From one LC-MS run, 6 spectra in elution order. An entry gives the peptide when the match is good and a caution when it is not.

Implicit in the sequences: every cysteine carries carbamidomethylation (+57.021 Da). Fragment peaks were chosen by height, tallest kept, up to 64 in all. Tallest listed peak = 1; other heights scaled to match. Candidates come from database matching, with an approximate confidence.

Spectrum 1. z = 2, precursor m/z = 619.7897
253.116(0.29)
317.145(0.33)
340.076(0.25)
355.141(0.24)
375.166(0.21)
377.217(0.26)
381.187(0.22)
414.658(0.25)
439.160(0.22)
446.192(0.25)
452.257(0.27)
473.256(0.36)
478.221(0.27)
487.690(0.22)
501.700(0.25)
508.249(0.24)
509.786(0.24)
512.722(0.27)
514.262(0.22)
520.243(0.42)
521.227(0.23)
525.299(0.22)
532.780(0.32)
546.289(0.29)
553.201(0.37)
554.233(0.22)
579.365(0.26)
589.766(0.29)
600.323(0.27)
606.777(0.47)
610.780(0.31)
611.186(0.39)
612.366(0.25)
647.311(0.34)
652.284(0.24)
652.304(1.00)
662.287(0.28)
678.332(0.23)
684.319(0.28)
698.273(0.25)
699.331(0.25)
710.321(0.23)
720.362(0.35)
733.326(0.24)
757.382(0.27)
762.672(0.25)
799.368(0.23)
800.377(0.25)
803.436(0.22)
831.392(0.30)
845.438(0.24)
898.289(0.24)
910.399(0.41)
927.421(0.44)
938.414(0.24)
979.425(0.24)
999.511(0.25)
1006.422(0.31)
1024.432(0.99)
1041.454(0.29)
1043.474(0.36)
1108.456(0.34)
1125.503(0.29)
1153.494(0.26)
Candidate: LTN[Ammonia-loss]QFNFSER (moderate, 70%)
Neutral mass: 1237.565 Da
Annotation: 652.304 = y5+, 799.368 = y6+, 927.421 = y7+, 1024.432 = y8+, 512.722 = y8++, 1125.503 = y9+, 520.243 = y4-H2O+, 521.227 = y4-NH3+, 910.399 = y7-NH3+, 1006.422 = y8-H2O+, 1108.456 = y9-NH3+, 554.233 = y9-H2O++, 610.780 = prec-H2O++

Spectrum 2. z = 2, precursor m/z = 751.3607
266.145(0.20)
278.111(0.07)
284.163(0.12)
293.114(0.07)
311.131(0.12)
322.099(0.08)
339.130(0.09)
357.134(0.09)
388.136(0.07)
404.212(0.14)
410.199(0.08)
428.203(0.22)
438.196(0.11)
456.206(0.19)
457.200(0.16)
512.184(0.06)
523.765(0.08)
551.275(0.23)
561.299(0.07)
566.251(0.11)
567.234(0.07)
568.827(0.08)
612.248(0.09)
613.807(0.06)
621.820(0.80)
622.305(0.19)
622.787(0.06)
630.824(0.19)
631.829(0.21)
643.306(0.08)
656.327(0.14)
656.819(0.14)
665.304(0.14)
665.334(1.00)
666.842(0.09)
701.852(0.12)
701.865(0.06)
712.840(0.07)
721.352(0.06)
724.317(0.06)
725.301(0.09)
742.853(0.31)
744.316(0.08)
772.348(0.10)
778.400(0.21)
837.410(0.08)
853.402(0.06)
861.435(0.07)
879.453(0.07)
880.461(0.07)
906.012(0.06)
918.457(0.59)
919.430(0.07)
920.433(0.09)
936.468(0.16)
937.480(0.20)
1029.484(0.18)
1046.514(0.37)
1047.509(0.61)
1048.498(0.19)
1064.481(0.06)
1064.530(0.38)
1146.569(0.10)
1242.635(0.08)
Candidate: none found
Neutral mass: 1500.707 Da

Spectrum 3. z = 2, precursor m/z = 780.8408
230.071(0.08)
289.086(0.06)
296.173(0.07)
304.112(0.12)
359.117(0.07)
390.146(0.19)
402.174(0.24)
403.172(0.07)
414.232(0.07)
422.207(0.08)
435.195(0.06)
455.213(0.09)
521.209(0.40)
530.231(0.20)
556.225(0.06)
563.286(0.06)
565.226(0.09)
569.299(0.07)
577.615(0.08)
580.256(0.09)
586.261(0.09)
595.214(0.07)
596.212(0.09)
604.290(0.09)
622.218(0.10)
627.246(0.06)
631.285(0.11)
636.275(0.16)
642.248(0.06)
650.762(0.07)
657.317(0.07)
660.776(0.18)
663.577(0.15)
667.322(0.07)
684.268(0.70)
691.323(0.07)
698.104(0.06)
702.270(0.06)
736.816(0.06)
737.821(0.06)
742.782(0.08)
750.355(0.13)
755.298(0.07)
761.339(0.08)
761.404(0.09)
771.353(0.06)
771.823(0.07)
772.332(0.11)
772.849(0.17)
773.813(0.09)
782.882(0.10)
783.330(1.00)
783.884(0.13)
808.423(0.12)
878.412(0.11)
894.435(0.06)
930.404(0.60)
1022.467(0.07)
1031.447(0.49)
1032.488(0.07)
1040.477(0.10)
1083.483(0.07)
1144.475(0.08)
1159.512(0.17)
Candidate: not identified
Neutral mass: 1559.667 Da

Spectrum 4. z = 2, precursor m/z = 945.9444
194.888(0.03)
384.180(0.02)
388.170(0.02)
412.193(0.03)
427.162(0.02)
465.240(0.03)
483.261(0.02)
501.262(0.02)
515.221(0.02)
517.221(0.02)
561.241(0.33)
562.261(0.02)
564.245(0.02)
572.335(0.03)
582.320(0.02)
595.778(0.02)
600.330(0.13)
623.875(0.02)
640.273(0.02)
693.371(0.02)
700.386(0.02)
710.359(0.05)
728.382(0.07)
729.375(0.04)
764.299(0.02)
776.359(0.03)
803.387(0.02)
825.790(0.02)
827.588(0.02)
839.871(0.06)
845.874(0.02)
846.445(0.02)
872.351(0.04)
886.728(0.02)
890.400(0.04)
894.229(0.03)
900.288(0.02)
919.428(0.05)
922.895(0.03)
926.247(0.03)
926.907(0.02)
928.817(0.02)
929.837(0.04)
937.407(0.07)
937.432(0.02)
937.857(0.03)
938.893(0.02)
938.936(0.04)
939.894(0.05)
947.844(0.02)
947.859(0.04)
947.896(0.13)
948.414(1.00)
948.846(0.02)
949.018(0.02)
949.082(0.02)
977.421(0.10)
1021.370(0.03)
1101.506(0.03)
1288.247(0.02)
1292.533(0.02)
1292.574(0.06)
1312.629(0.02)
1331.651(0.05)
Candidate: LVSGSGVQWSDTLPECR (strong, 85%)
Mods: only the fixed ones
Bonds covered: 7 of 16
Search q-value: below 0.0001
Neutral mass: 1889.874 Da
Residues the ladder does not order: L1-V2, S3-G6, D11-L13, P14-R17
Annotation: 561.241 = y4+, 890.400 = y7+, 977.421 = y8+, 839.871 = y15++, 501.262 = b6+, 600.330 = b7+, 728.382 = b8+, 582.320 = b7-H2O+, 572.335 = a7+, 937.432 = prec-NH3++

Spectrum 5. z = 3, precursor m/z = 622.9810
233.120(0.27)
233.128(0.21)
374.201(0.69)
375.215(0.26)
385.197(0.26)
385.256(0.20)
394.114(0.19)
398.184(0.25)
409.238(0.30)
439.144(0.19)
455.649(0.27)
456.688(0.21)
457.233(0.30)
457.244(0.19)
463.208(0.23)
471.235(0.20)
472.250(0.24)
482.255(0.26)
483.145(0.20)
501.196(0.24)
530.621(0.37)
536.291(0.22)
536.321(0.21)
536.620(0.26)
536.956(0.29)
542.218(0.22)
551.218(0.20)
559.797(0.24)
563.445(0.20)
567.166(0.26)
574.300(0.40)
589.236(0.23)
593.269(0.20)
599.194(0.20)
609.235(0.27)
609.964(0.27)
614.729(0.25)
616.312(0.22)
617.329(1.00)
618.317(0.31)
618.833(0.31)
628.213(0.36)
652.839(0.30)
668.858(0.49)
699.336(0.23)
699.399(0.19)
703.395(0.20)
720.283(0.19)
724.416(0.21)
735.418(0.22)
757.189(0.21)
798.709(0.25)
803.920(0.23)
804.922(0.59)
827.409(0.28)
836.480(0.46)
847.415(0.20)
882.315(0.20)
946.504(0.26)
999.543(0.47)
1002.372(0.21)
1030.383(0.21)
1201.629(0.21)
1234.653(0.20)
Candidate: MEPYIPHYTSLKPYK (weak, 50%)
Neutral mass: 1865.921 Da
Annotation: 836.480 = y7+, 999.543 = y8+, 617.329 = y10++, 803.920 = y13++, 536.291 = y13+++, 559.797 = y9-H2O++

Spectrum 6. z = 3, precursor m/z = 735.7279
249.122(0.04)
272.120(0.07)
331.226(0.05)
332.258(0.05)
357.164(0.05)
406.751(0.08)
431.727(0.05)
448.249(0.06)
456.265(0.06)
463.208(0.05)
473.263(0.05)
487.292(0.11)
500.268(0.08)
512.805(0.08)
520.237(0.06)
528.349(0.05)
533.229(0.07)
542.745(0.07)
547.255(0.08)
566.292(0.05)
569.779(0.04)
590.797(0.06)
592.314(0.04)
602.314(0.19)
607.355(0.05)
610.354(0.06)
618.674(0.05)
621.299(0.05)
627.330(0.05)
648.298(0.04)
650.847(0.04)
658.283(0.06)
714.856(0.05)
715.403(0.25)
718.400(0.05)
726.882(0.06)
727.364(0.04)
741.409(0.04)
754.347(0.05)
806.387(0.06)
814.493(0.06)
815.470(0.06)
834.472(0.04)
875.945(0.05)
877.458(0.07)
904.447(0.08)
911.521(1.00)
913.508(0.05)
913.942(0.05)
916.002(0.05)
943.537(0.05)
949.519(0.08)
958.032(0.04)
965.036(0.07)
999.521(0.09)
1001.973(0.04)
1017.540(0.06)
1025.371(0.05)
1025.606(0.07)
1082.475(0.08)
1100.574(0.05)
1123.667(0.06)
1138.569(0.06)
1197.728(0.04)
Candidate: NYPEGHK[Carbamyl]AAAVLPVLDLAQR (very weak, 30%)
Neutral mass: 2204.162 Da
Annotation: 487.292 = y4+, 602.314 = y5+, 715.403 = y6+, 911.521 = y8+, 456.265 = y8++, 512.805 = y9++, 1123.667 = y10+, 916.002 = y17++, 1082.475 = b10+, 533.229 = b10-NH3++

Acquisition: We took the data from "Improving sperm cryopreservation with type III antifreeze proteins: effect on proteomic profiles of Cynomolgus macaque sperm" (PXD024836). Experimental condition: organism: Macaca fascicularis; material: sperm. Cleaved with trypsin. The spectra were recorded on timsTOF Pro.